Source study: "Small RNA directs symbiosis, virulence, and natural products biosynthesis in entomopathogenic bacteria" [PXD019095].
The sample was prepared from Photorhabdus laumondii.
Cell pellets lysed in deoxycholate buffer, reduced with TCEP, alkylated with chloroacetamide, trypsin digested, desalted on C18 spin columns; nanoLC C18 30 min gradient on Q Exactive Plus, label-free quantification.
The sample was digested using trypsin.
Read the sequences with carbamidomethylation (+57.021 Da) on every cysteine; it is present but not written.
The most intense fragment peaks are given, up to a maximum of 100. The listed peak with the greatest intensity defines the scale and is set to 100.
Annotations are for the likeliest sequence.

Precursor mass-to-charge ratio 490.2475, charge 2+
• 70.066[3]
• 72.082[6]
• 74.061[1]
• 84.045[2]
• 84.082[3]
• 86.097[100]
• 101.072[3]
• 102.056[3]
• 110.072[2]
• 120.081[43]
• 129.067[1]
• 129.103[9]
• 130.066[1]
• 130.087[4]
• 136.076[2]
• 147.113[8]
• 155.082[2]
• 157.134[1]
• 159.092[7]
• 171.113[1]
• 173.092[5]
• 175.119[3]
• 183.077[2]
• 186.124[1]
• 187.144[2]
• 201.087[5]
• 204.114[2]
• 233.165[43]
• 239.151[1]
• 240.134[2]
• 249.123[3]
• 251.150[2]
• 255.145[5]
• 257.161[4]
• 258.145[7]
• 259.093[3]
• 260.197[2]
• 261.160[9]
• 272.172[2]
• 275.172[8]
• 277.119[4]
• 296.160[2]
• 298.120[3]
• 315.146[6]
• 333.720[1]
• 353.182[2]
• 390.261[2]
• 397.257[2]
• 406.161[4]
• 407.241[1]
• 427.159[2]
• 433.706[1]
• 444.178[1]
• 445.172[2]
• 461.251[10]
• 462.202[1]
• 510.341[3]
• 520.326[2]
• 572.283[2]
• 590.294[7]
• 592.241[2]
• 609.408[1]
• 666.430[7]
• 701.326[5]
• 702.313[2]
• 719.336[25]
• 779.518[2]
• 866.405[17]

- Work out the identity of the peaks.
  immonium E-H2O 84.05; immonium K-NH3 84.08; immonium L/I 86.10; immonium Q 101.07; immonium E 102.06; immonium F 120.08; y1-H2O 129.10; y1-NH3 130.09; y1 147.11; immonium W 159.09; a2 233.17; internal FE-CO 249.12; y2-H2O 257.16; y2-NH3 258.15; internal EE 259.09; b2 261.16; y2 275.17; internal FE 277.12; internal WQ 315.15; internal FEE 406.16; internal EEW-H2O 427.16; y6++ 433.71; internal EEW 445.17; y3 461.25; y4-H2O 572.28; y4 590.29; internal FEEW 592.24; y5-H2O 701.33; y5-NH3 702.31; y5 719.34; y6 866.41

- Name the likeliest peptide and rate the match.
  LFEEWQK
Confidence in the match: 99%

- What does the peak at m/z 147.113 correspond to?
  mz=147.113; ion=y1; description=the last residue (K), charge 1+

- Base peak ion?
  Ion immonium L/I is the peak at m/z 86.097: the immonium ion of leucine or isoleucine.

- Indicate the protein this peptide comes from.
  Phenazine antibiotic resistance protein (GPY51_20190, A0A6L9JW15), residues 83 to 89.

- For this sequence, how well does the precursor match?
  -0.6 ppm, based on a calculated m/z of 490.2478.